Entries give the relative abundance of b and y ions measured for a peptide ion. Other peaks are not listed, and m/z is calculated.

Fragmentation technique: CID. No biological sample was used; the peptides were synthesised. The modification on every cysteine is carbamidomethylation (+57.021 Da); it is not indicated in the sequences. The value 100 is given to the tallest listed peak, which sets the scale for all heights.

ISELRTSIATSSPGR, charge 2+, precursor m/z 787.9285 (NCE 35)
232.140 1 y2+
329.193 6 y3+
330.166 2 b3+
338.175 1 y7++
394.219 1 b7++
416.225 3 y4+
438.233 1 y9++
443.250 1 b4+
486.280 2 b9++
503.257 5 y5+
566.807 3 y11++
580.320 1 b11++
599.351 8 b5+
604.305 8 y6+
623.349 100 y12++
672.362 2 b13++
675.342 15 y7+
687.870 4 y13++
700.399 4 b6+
731.386 4 y14++
787.431 1 b7+
875.458 12 y9+
900.515 4 b8+
971.552 7 b9+
976.506 24 y10+
1072.600 5 b10+
1132.607 1 y11+
1159.632 3 b11+
1245.691 1 y12+
1246.664 12 b12+
1343.717 1 b13+
1374.734 1 y13+
1400.738 7 b14+

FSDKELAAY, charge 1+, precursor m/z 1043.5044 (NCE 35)
324.155 1 y3+
350.135 1 b3+
437.239 1 y4+
478.230 5 b4+
566.282 1 y5+
607.272 12 b5+
694.377 3 y6+
720.356 27 b6+
791.393 59 b7+
809.404 3 y7+
862.430 100 b8+
896.436 1 y8+

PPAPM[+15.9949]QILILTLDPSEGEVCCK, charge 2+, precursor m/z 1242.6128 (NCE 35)
363.203 1 b4+
467.174 4 y3+
510.238 1 b5+
566.242 3 y4+
638.297 1 b6+
647.276 1 y11++
695.285 1 y5+
751.381 2 b7+
752.307 5 y6+
754.342 1 y13++
864.465 4 b8+
881.349 2 y7+
968.381 1 y8+
977.549 9 b9+
1061.515 9 y18++
1065.434 100 y9+
1090.633 8 b10+
1110.042 2 y19++
1145.560 1 y20++
1180.461 13 y10+
1191.681 3 b11+
1194.086 2 y21++
1293.545 4 y11+
1304.765 3 b12+
1394.593 12 y12+
1419.792 59 b13+
1507.677 9 y13+
1516.844 1 b14+
1603.876 1 b15+
1620.761 5 y14+
1732.919 2 b16+
1733.845 5 y15+
1846.929 1 y16+
1918.983 1 b18+
1974.987 1 y17+

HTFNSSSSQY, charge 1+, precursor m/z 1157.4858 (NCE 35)
386.182 3 b3+
397.172 2 y3+
484.204 4 y4+
500.225 19 b4+
571.236 5 y5+
587.257 12 b5+
658.268 6 y6+
674.289 14 b6+
761.321 18 b7+
772.311 11 y7+
848.353 21 b8+
919.379 24 y8+
976.412 100 b9+
1020.427 12 y9+

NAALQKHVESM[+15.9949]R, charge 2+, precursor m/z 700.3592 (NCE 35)
257.124 26 b3+
322.154 1 y2+
370.208 31 b4+
382.214 1 b7++
387.682 3 y6++
409.186 22 y3+
431.748 3 b8++
451.729 1 y7++
498.267 21 b5+
515.759 6 y8++
538.229 24 y4+
572.301 25 y9++
607.819 37 y10++
626.362 14 b6+
637.297 35 y5+
643.338 27 y11++
763.421 4 b7+
774.356 100 y6+
862.489 24 b8+
902.451 40 y7+
991.532 30 b9+
1030.510 32 y8+
1078.564 2 b10+
1143.594 10 y9+
1214.631 2 y10+
1225.599 5 b11+
1285.668 1 y11+

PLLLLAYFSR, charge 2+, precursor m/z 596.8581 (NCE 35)
175.119 2 y1+
211.144 23 b2+
262.151 7 y2+
322.164 1 y5++
324.228 40 b3+
378.706 1 y6++
409.219 40 y3+
435.248 1 y7++
437.312 43 b4+
491.790 2 y8++
548.332 1 y9++
550.396 55 b5+
572.283 51 y4+
621.433 32 b6+
643.320 100 y5+
756.404 90 y6+
784.497 13 b7+
869.488 53 y7+
931.565 9 b8+
982.572 68 y8+
1018.597 5 b9+
1095.656 5 y9+

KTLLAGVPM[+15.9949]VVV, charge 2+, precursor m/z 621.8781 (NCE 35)
217.155 3 y2+
230.150 1 b2+
316.223 1 y3+
342.226 1 b7++
343.234 1 b3+
456.318 8 b4+
463.258 1 y4+
464.270 2 b9++
513.804 30 b10++
527.355 14 b5+
560.311 43 y5+
563.339 100 b11++
584.377 3 b6+
659.380 1 y6+
683.445 51 b7+
716.401 4 y7+
780.498 1 b8+
787.438 3 y8+
900.522 1 y9+
927.533 4 b9+
1013.606 1 y10+
1026.602 14 b10+
1114.654 1 y11+
1125.670 1 b11+

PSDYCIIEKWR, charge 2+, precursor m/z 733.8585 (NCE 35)
300.119 25 b3+
361.198 32 y2+
366.214 1 y5++
422.756 1 y6++
463.182 16 b4+
489.293 100 y3+
502.771 7 y7++
584.303 63 y8++
618.336 59 y4+
623.213 18 b5+
641.816 44 y9++
646.803 2 b10++
685.332 57 y10++
731.420 1 y5+
736.297 3 b6+
844.504 62 y6+
849.381 19 b7+
978.424 29 b8+
1004.535 61 y7+
1106.519 10 b9+
1167.598 32 y8+
1282.625 12 y9+
1292.598 10 b10+
1369.657 7 y10+

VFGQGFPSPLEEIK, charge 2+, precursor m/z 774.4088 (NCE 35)
247.144 2 b2+
260.197 1 y2+
304.166 2 b3+
389.239 1 y3+
408.229 1 y7++
432.224 3 b4+
456.755 1 y8++
489.246 2 b5+
518.282 2 y4+
530.290 1 y9++
558.800 1 y10++
622.830 2 y11++
631.366 1 y5+
636.314 16 b6+
651.340 8 y12++
724.875 4 y13++
728.419 8 y6+
733.367 1 b7+
815.451 4 y7+
820.399 2 b8+
912.504 100 y8+
917.452 1 b9+
1030.536 2 b10+
1059.572 9 y9+
1116.594 20 y10+
1159.578 2 b11+
1244.652 1 y11+
1288.621 2 b12+
1301.674 5 y12+
1401.705 3 b13+
1448.742 1 y13+

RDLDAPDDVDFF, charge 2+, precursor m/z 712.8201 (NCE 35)
272.135 1 b2+
313.155 10 y2+
385.219 1 b3+
392.185 1 b7++
428.182 5 y3+
499.233 5 b9++
500.246 8 b4+
527.250 3 y4+
556.746 18 b10++
571.283 42 b5+
630.281 100 b11++
642.277 2 y5+
668.336 3 b6+
757.304 1 y6+
783.363 4 b7+
854.357 27 y7+
898.390 7 b8+
925.394 4 y8+
997.458 26 b9+
1040.421 1 y9+
1112.485 32 b10+
1153.505 1 y10+
1259.554 6 b11+
1268.532 1 y11+

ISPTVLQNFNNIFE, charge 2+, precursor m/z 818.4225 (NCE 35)
295.129 23 y2+
298.176 1 b3+
399.224 2 b4+
408.213 2 y3+
498.292 37 b5+
522.256 5 y4+
611.376 24 b6+
636.299 12 y5+
739.435 39 b7+
783.367 16 y6+
853.478 12 b8+
897.410 45 y7+
1000.546 16 b9+
1025.469 34 y8+
1114.589 9 b10+
1138.553 100 y9+
1228.632 9 b11+
1237.621 5 y10+
1338.669 1 y11+
1341.716 65 b12+
1435.722 1 y12+
1488.785 3 b13+
1522.754 1 y13+

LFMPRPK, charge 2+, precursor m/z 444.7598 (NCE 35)
147.113 1 y1+
244.166 2 y2+
249.163 1 y4++
261.160 58 b2+
314.684 21 y5++
323.181 1 b5++
371.707 1 b6++
388.218 11 y6++
392.200 7 b3+
400.267 1 y3+
489.253 1 b4+
497.319 100 y4+
628.360 88 y5+
645.354 2 b5+
742.407 1 b6+
775.428 8 y6+

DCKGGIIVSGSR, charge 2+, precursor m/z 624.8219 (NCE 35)
175.119 1 y1+
262.151 1 y2+
276.065 8 b2+
309.682 1 y6++
316.147 1 b6++
319.172 2 y3+
366.224 1 y7++
404.160 2 b3+
406.204 11 y4+
422.223 1 b8++
423.246 1 y9++
461.181 3 b4+
465.739 1 b9++
487.293 26 y10++
505.273 16 y5+
518.203 2 b5+
567.308 100 y11++
618.357 20 y6+
631.287 1 b6+
731.441 5 y7+
744.371 6 b7+
788.462 14 y8+
843.439 4 b8+
845.484 69 y9+
930.471 2 b9+
973.579 8 y10+
987.493 1 b10+
1074.525 2 b11+

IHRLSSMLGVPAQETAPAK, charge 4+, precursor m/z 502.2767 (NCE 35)
147.113 1 y1+
158.105 1 y3++
174.117 1 b4+++
193.624 1 y4++
203.127 1 b5+++
204.129 1 b3++
218.150 1 y2+
232.138 1 b6+++
244.147 2 y5++
251.150 1 b2+
304.187 1 b5++
308.669 3 y6++
313.513 1 b8+++
315.203 11 y3+
332.520 1 b9+++
365.543 2 b10+++
372.698 22 y7++
386.240 10 y4+
397.894 31 b11+++
407.251 3 b3+
408.217 2 y8++
413.224 6 b7++
421.573 24 b12+++
456.743 48 y9++
464.259 40 b13+++
469.766 8 b8++
487.287 32 y5+
498.276 1 b9++
520.335 2 b4+
534.788 9 y11++
540.956 10 b15+++
547.811 100 b10++
564.635 6 b16+++
591.330 2 y12++
596.337 8 b11++
596.986 4 b17+++
616.330 43 y6+
620.665 4 b18+++
631.856 58 b12++
694.399 2 b6+
695.885 15 b13++
700.366 2 y14++
744.389 11 y7+
760.406 3 b14++
800.424 1 y16++
810.930 1 b15++
815.426 2 y8+
825.440 1 b7+
878.475 1 y17++
912.479 2 y9+
938.524 1 b8+
995.545 1 b9+
1094.614 1 b10+
1191.667 1 b11+